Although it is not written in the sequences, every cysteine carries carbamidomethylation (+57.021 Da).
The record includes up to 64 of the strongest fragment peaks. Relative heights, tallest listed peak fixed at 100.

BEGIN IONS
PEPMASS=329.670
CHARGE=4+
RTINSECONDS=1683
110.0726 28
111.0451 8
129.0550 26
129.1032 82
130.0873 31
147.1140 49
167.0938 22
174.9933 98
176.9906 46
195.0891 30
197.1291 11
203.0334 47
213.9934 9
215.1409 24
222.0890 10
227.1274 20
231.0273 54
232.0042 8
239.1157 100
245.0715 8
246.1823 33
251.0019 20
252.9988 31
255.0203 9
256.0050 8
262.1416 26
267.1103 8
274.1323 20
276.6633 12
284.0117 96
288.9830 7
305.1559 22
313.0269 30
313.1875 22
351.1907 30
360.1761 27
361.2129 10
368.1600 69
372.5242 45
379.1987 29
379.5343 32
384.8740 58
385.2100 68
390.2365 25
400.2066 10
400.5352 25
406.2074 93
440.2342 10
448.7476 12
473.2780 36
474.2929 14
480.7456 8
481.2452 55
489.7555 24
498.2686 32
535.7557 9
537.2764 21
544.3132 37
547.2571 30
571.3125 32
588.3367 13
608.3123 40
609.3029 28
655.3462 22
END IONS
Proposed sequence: VTHELQAM(ox)KDK
Confidence: highly likely
Modified residues: oxidation on M8 | Explained intensity: 36% | Bond coverage: 8 of 10 | Source protein: 26S proteasome regulatory subunit 6A (PSMC3, P17980) | Protein positions: 62-72 | Protein's organism: Homo sapiens
Peak annotations: {"147.11": "y1", "262.14": "y2", "390.24": "y3", "537.28": "y4", "608.31": "y5", "489.76": "y8^2", "372.52": "y9^3", "406.21": "y10^3", "129.10": "y1-H2O", "130.09": "y1-NH3", "473.28": "y4-CH4SO", "544.31": "y5-CH4SO", "360.18": "y6-NH3^2", "480.75": "y8-H2O^2", "481.25": "y8-NH3^2", "313.19": "internal LQA", "368.16": "internal THE", "110.07": "imm H"}

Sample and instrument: This one is from Homo sapiens. The digesting enzyme was trypsin. Fragmentation type: HCD.